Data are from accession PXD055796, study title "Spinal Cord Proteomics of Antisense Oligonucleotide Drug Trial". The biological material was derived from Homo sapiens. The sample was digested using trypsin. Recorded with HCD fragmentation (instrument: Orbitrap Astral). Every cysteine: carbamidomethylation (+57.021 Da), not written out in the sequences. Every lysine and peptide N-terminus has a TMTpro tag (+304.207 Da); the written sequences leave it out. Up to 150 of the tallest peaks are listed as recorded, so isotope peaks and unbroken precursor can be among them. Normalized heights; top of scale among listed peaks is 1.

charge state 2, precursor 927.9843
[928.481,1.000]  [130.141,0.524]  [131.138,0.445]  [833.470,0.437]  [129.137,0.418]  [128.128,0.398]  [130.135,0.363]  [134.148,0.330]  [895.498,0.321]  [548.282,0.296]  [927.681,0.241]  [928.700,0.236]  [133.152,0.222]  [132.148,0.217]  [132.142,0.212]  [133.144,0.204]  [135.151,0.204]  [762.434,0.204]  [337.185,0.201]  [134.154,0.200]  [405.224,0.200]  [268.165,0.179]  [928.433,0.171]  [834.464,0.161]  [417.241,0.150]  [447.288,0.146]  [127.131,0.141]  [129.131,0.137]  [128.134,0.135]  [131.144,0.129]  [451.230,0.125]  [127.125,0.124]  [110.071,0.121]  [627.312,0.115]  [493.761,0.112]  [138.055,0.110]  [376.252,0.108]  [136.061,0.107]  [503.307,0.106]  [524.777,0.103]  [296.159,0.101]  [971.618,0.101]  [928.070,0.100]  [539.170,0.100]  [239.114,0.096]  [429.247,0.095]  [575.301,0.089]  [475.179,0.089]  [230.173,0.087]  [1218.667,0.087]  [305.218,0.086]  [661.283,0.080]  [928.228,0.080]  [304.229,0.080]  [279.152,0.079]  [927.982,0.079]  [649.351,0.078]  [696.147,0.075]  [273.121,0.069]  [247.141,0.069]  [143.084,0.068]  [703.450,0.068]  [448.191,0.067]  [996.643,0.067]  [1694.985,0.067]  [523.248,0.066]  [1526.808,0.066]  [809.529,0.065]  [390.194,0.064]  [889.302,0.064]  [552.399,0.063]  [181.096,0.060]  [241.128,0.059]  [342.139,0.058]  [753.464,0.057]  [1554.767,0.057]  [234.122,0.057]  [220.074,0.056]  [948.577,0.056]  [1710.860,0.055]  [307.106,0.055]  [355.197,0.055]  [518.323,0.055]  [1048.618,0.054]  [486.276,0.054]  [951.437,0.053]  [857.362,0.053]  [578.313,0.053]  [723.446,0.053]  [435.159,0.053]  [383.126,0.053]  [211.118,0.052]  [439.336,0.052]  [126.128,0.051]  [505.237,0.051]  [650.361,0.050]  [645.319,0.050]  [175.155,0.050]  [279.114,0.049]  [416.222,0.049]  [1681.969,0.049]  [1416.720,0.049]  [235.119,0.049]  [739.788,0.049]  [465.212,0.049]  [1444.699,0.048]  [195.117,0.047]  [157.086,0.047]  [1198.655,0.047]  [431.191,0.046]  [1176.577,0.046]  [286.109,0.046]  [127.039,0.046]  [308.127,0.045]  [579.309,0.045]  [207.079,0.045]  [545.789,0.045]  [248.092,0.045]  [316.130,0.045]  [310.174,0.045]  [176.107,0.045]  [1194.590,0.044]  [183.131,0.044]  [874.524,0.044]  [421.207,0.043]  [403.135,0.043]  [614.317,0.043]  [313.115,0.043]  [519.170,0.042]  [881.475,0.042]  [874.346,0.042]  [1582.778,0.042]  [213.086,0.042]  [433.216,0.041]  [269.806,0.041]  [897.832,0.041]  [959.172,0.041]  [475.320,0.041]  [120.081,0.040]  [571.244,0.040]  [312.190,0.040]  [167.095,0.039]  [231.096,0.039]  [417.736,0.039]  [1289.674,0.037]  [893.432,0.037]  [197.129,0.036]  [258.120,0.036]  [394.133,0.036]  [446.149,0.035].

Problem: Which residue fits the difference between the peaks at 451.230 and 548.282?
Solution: The difference is 97.052, which corresponds to proline (P), residue mass 97.053.

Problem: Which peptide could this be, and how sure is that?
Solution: AASDIAMTELPPTHP, firm

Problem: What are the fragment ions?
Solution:
mz,ion
110.07,immonium H
126.13,reporter
127.13,reporter
127.13,reporter
128.13,reporter
128.13,reporter
129.13,reporter
129.14,reporter
130.14,reporter
130.14,reporter
131.14,reporter
131.14,reporter
132.14,reporter
132.15,reporter
133.14,reporter
133.15,reporter
134.15,reporter
134.15,reporter
135.15,reporter
235.12,y2-H2O
296.16,int(PPT)
376.25,b1
433.22,y4-H2O
447.29,b2
451.23,y4
548.28,y5
649.35,b4
762.43,b5
833.47,b6
927.98,p²⁺
1176.58,b9-H2O
1194.59,b9
1289.67,b10-H2O

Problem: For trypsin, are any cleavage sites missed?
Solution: No missed sites.